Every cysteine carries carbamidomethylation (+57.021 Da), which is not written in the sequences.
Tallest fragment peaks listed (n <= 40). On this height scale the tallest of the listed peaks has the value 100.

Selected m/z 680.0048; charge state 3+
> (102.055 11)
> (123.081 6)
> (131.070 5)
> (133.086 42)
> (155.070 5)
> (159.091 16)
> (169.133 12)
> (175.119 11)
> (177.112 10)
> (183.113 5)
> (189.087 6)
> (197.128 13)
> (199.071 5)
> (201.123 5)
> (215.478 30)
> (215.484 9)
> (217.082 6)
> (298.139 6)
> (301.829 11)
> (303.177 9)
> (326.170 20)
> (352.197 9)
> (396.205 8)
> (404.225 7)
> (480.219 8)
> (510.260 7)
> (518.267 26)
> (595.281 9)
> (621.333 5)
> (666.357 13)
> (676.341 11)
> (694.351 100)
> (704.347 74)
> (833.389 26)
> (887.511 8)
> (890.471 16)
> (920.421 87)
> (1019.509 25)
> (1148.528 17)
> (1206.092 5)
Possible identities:
* TLHGEGVPVEVSEWNTGAR (prob. 0.99)
Chemical formula: C88H136N26O30 | Calculated mass: 2036.9916 Da | Error: +0.5 ppm | Intensity explained: 76% | Cleavages seen: 13 of 18
Ions assigned:
- Imm-E, 102.055
- Imm-W, 159.091
- y1, 175.119
- int. SE-CO, 189.087
- b2-H2O, 197.128
- int. SE-H2O, 199.071
- int. SE, 217.082
- y3, 303.177
- int. PVE, 326.170
- b3, 352.197
- b8^2, 396.205
- y4, 404.225
- b10^2, 510.260
- y5, 518.267
- b6, 595.281
- a7, 666.357
- b7-H2O, 676.341
- b7, 694.351
- y6, 704.347
- y7, 833.389
- b9, 890.471
- y8, 920.421
- b10, 1019.509
- y10, 1148.528

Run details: Source organism: Synechocystis sp. PCC 6803. The sample: strain: PCC 6803 wild type; material: cells; genotype: wild type carrying rhamnose-inducible FLAG-tagged protein plasmid; medium: CD medium, high-density cultivation; time: 24 h after rhamnose induction; extract: anti-FLAG co-immunoprecipitation eluate. The enzyme used for digestion was trypsin. Note that the instrument was Q Exactive HF. Fragment peaks have been charge-reduced to 1+ wherever their charge could be determined.